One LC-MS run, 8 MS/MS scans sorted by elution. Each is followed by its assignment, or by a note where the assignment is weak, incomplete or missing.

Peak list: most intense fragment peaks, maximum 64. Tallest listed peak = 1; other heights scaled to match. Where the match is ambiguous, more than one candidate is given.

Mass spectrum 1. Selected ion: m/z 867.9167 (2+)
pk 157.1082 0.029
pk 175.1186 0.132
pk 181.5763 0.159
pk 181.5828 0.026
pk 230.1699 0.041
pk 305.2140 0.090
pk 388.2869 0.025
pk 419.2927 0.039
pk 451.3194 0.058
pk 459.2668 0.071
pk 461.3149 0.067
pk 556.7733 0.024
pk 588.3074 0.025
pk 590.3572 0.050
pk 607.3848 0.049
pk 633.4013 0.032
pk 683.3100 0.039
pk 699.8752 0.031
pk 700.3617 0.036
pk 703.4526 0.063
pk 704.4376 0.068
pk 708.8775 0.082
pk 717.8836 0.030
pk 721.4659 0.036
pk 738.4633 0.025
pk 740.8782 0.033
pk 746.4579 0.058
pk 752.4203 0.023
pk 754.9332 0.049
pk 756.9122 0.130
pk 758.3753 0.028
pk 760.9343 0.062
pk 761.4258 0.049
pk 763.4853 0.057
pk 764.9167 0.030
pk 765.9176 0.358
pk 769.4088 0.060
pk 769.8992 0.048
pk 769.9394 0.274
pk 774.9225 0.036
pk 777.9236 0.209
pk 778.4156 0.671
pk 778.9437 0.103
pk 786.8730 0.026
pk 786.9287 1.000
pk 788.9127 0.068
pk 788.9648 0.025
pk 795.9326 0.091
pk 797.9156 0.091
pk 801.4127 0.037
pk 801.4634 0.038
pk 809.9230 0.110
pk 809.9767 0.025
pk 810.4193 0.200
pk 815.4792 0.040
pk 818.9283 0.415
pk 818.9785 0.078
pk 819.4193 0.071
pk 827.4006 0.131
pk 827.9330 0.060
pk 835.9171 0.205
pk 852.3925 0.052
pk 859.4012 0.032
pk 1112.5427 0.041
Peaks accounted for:
- y1, 175.1186
- y4, 459.2668
- y5, 588.3074
- b1, 461.3149
- b2, 590.3572
- b3, 746.4579
- y1-H2O, 157.1082
- y7-CH4SO, 758.3753
- b4-H3PO4, 815.4792
- precursor-H3PO4^2, 818.9283
- precursor-CH4SO^2, 835.9171
- precursor-NH3^2, 859.4012
- whole tag, 305.2140
Proposed sequence: (+304.21)-RERS(+79.97)M(+15.99)SENAVR (confidence 55%); or (+304.21)-RERSM(+15.99)S(+79.97)ENAVR (confidence 35%)
Organism: Mus musculus

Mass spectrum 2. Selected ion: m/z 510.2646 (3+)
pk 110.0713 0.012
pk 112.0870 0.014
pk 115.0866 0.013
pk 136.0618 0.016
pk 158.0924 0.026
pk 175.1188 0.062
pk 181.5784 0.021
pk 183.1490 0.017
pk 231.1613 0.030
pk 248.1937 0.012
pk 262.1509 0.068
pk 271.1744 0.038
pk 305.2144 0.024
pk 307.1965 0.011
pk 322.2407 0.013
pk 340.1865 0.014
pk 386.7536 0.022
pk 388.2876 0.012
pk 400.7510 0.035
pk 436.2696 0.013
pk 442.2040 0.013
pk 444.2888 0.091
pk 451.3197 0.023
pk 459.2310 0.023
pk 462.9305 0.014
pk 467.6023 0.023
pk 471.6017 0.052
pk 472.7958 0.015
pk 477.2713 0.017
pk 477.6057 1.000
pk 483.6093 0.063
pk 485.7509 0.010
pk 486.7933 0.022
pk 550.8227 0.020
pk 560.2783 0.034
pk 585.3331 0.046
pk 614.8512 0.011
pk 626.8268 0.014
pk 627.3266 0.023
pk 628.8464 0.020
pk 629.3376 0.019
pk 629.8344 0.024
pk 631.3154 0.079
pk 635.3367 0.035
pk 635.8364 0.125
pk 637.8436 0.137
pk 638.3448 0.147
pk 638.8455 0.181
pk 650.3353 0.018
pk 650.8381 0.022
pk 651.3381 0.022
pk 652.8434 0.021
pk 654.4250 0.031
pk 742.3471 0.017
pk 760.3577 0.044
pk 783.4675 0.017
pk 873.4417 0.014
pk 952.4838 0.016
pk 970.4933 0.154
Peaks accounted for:
- y1, 175.1188
- y2, 262.1509
- b1^2, 231.1613
- b4^2, 400.7510
- b5^2, 436.2696
- b6^2, 486.7933
- b7^2, 550.8227
- y1-NH3, 158.0924
- y4-H3PO4, 459.2310
- y5-H3PO4, 560.2783
- y6-H3PO4, 631.3154
- y7-H3PO4, 760.3577
- y8-H3PO4, 873.4417
- y9-H3PO4, 970.4933
- y9-H3PO4^2, 485.7509
- b2-NH3^2, 271.1744
- b3-NH3, 654.4250
- b4-NH3, 783.4675
- b8-H3PO4^2, 585.3331
- b9-H3PO4^2, 628.8464
- precursor-H3PO4^3, 477.6057
- internal-PLE, 340.1865
- imm R-NH3, 112.0870
- whole tag, 305.2144
Proposed sequence: (+304.21)-RPLEATQS(+79.97)SR (confidence 98%)
Organism: Mus musculus
Stretches of unproven order: P2-E4

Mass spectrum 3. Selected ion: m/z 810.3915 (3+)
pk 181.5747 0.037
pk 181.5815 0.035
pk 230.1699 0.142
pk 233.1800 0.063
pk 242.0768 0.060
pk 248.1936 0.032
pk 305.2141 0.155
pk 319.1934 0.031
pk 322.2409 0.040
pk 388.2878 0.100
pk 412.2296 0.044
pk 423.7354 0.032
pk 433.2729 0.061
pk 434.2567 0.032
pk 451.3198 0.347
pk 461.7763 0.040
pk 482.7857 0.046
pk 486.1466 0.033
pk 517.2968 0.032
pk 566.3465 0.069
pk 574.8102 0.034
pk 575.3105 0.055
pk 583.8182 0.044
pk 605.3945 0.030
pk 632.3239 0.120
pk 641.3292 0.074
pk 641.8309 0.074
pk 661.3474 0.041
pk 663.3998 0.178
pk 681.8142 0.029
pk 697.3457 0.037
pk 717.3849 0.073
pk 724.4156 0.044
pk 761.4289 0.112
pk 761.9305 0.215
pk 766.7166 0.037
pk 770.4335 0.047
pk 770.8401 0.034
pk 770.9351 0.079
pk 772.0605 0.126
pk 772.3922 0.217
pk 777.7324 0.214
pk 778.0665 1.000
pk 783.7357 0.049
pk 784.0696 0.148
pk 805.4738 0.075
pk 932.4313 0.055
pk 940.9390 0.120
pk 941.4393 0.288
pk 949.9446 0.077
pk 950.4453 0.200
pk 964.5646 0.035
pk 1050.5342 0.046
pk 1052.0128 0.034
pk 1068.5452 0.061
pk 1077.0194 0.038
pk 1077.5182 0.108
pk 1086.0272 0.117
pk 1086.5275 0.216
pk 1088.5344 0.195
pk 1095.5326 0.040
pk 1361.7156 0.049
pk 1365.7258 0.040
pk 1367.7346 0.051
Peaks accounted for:
- y1, 451.3198
- y2, 566.3465
- y3^2, 319.1934
- y4, 724.4156
- y7, 1068.5452
- b1, 434.2567
- b5, 964.5646
- b5^2, 482.7857
- y7-H2O, 1050.5342
- b6-H3PO4^2, 517.2968
- b7-H3PO4^2, 574.8102
- b8-H3PO4^2, 632.3239
- b14-H3PO4^2, 940.9390
- precursor-H3PO4^3, 777.7324
- whole tag, 305.2141
Proposed sequence: (+304.21)-ERFARS(+79.97)DDEQSSADK(+304.21) (confidence 75%); or (+304.21)-ERFARSDDEQS(+79.97)SADK(+304.21) (confidence 20%)
Organism: Mus musculus

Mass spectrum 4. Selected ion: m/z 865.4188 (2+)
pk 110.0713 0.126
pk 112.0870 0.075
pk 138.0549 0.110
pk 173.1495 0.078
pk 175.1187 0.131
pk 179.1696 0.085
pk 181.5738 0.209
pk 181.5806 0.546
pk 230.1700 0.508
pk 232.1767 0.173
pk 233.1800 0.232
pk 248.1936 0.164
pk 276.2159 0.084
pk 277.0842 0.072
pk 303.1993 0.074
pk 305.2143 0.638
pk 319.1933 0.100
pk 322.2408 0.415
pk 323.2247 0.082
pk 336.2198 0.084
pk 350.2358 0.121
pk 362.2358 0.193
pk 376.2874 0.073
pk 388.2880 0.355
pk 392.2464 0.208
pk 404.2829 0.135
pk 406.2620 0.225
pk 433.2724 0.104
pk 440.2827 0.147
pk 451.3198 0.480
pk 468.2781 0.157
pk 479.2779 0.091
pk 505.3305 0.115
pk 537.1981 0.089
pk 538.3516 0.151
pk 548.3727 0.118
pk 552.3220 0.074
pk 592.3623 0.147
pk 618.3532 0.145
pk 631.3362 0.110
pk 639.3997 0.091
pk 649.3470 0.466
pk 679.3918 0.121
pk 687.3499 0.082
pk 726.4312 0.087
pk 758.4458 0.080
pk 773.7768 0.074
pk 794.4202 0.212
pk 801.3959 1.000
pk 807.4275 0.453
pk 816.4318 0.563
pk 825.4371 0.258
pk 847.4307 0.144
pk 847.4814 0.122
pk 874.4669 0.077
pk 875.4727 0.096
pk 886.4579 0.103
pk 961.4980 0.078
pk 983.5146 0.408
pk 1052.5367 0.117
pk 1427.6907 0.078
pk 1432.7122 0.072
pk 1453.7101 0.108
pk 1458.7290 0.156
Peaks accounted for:
- y1, 451.3198
- y2, 538.3516
- y3, 639.3997
- y4, 726.4312
- y5, 886.4579
- y6, 983.5146
- b1, 392.2464
- b2, 479.2779
- y7-H3PO4, 1052.5367
- b4-H3PO4, 649.3470
- precursor-H3PO4^2, 816.4318
- whole tag, 305.2143
Proposed sequence: (+304.21)-SSTS(+79.97)PC(+57.02)STSK(+304.21) (confidence 90%); or (+304.21)-SST(+79.97)SPC(+57.02)STSK(+304.21) (confidence 10%)
Organism: Mus musculus
Stretches of unproven order: T3-S4

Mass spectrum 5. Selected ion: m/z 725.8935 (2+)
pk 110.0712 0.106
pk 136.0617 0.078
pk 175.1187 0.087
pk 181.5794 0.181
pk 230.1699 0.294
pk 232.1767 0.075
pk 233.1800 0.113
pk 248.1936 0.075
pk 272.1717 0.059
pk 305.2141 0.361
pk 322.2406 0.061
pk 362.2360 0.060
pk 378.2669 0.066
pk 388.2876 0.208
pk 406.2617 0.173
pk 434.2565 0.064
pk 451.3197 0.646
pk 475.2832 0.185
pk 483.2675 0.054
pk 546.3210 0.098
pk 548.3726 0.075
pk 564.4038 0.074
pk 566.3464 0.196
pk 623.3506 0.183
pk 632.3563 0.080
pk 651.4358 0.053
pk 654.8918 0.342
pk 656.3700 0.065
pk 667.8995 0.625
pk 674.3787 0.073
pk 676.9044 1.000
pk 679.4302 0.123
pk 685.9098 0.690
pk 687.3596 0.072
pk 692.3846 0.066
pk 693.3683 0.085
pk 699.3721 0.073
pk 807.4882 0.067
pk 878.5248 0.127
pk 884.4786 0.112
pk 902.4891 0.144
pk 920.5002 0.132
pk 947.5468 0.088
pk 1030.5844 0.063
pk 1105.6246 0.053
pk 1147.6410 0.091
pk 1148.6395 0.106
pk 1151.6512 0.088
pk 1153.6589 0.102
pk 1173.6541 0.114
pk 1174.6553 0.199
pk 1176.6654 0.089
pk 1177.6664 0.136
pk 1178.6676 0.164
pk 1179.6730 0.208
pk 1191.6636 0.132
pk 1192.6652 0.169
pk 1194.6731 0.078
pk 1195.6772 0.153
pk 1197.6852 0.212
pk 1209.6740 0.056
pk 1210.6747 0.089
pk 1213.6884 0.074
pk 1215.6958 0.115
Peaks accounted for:
- y1, 451.3197
- y2, 566.3464
- y3, 679.4302
- y4, 807.4882
- y5, 878.5248
- b1, 406.2617
- y6-H3PO4, 947.5468
- b2-H3PO4, 475.2832
- b3-H3PO4, 546.3210
- b4-H3PO4, 674.3787
- b6-H3PO4, 902.4891
- a1, 378.2669
- precursor-H3PO4^2, 676.9044
- whole tag, 305.2141
Proposed sequence: (+304.21)-TS(+79.97)AQLDK(+304.21) (confidence 99%)
Organism: Mus musculus
Stretches of unproven order: none

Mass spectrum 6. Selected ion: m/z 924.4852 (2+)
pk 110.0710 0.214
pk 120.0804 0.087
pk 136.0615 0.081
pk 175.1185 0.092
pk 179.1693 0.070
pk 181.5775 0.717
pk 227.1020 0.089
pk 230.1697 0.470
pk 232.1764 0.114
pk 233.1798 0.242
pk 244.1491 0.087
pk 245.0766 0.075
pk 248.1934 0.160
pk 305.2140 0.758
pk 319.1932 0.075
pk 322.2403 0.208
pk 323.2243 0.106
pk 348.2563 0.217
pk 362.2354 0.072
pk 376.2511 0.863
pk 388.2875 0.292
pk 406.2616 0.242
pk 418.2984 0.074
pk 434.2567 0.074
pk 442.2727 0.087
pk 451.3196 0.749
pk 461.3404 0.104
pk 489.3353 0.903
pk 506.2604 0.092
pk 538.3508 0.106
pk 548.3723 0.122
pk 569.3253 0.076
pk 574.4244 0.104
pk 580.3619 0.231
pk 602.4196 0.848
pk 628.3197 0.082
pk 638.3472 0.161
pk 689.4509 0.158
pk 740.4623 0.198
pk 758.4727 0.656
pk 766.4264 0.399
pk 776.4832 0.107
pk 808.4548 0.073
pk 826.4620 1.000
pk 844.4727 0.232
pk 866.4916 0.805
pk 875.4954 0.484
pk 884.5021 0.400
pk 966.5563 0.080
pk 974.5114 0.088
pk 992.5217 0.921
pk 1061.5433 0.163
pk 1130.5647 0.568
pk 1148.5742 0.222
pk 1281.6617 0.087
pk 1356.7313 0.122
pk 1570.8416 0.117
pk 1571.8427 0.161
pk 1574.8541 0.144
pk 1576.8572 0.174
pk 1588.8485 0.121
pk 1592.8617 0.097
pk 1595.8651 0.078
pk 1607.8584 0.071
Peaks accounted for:
- y1, 451.3196
- y2, 580.3619
- y4, 766.4264
- y6, 992.5217
- b1, 376.2511
- b2, 489.3353
- b3, 602.4196
- b4, 689.4509
- y6-H2O, 974.5114
- y7-H3PO4, 1061.5433
- y8-H3PO4, 1148.5742
- b5-H3PO4, 758.4727
- a1, 348.2563
- a2, 461.3404
- a3, 574.4244
- precursor-H3PO4^2, 875.4954
- internal-PE, 227.1020
- whole tag, 305.2140
Proposed sequence: (+304.21)-ALLSS(+79.97)PEGEEK(+304.21) (confidence 99%)
Organism: Mus musculus
Stretches of unproven order: P6-E7, G8-E9

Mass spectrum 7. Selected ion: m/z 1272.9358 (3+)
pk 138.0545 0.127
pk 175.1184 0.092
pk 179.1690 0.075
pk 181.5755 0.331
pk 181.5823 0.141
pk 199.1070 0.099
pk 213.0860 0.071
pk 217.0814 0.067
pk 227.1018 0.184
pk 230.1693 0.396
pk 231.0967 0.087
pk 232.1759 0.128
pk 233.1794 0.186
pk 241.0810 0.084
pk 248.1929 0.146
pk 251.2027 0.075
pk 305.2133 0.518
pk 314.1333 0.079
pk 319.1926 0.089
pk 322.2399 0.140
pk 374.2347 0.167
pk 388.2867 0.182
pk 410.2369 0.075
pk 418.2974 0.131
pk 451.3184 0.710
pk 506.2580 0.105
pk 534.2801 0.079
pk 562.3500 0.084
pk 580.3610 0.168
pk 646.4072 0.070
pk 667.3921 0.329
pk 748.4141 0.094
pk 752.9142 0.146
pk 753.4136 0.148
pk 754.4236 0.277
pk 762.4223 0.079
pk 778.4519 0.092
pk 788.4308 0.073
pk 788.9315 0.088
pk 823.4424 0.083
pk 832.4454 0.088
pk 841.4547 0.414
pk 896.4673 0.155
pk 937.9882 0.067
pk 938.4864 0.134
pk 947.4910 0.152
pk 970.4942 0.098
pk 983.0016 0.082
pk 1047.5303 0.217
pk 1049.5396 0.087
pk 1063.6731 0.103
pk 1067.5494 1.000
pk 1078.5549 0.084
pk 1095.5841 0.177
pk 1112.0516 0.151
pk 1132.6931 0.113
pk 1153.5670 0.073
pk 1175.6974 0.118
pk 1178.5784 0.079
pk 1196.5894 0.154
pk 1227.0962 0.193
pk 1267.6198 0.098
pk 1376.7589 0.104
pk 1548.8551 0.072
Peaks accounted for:
- y1, 451.3184
- y2, 580.3610
- y3, 667.3921
- y4, 754.4236
- y5, 841.4547
- y6, 970.4942
- y7, 1067.5494
- y7^2, 534.2801
- y8, 1196.5894
- y9, 1267.6198
- y2-H2O, 562.3500
- y5-H2O, 823.4424
- y7-H2O, 1049.5396
- y8-H2O, 1178.5784
- b4-H3PO4, 778.4519
- b7-H3PO4, 1095.5841
- b10-H3PO4, 1376.7589
- b11-H3PO4^2, 752.9142
- b12-H3PO4^2, 788.4308
- b14-H3PO4^2, 896.4673
- internal-EP-CO, 199.1070
- internal-ET-H2O, 213.0860
- internal-SE, 217.0814
- internal-EP, 227.1018
- internal-ET, 231.0967
- internal-PES, 314.1333
- internal-PALQ, 410.2369
- whole tag, 305.2133
- b11-H3PO4^2+i, 753.4136
- b12-H3PO4^2+i, 788.9315
Proposed sequence: (+304.21)-S(+79.97)FTRGPYPALQASETAEETEAEPESSSEK(+304.21) (confidence 90%); or (+304.21)-SFT(+79.97)RGPYPALQASETAEETEAEPESSSEK(+304.21) (confidence 10%)
Organism: Mus musculus
Stretches of unproven order: S1-E20

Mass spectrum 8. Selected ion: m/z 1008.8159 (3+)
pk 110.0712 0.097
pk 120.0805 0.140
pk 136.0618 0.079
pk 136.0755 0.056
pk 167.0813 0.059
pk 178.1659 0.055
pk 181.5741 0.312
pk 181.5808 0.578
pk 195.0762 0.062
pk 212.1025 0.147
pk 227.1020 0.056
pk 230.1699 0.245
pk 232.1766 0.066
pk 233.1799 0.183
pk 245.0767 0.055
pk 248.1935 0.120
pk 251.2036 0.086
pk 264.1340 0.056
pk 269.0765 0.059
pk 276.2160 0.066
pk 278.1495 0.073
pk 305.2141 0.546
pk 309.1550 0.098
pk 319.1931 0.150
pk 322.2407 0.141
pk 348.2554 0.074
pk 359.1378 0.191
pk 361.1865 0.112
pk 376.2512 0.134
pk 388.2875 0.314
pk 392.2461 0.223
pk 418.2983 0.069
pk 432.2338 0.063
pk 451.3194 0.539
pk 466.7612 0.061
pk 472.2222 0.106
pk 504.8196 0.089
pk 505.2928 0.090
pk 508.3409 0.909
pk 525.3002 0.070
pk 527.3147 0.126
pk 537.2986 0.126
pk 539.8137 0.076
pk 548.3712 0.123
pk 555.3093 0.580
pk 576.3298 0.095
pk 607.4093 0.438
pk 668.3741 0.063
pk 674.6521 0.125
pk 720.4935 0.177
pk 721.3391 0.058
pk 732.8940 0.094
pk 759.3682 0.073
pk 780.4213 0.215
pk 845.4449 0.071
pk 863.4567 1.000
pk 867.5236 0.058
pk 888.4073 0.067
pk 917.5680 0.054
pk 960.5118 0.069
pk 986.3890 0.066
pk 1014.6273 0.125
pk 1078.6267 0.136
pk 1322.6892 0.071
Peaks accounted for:
- y1, 451.3194
- y2, 508.3409
- y3, 607.4093
- y4, 720.4935
- y5, 867.5236
- y7, 1078.6267
- y7^2, 539.8137
- y9, 1322.6892
- b1, 392.2461
- b2, 555.3093
- b4, 780.4213
- y6-CH4SO, 917.5680
- y7-CH4SO, 1014.6273
- b2-H2O, 537.2986
- b5-H3PO4, 863.4567
- b6-H3PO4, 960.5118
- a2, 527.3147
- internal-PN, 212.1025
- internal-EP, 227.1020
- internal-DE, 245.0767
- internal-PNM(+15.99), 359.1378
- internal-PNM(+15.99)L, 472.2222
- imm Y, 136.0755
- whole tag, 305.2141
Proposed sequence: (+304.21)-SYPQT(+79.97)PPPS(+79.97)PSVDEPNM(+15.99)LVGK(+304.21) (confidence 85%); or (+304.21)-SYPQT(+79.97)PPPSPS(+79.97)VDEPNM(+15.99)LVGK(+304.21) (confidence 15%)
Organism: Mus musculus
Stretches of unproven order: P3-Q4, T5-V12, D13-E14, P15-N16

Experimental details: This sample is of Mus musculus origin. The study asks how the Parkinson's disease-linked LRRK2 G2019S variant, and a kinase-dead D1994A mutant, change LRRK2 substrate phosphorylation in mouse bone marrow-derived macrophages after lysosomal damage. Wild-type and mutant macrophages, untreated or treated with LLOMe, were compared by TMTpro 16-plex proteomics and phosphoproteomics with four replicates per condition. Proteins were proteolysed with trypsin. Mass spectrometer Orbitrap Eclipse, fragmentation HCD.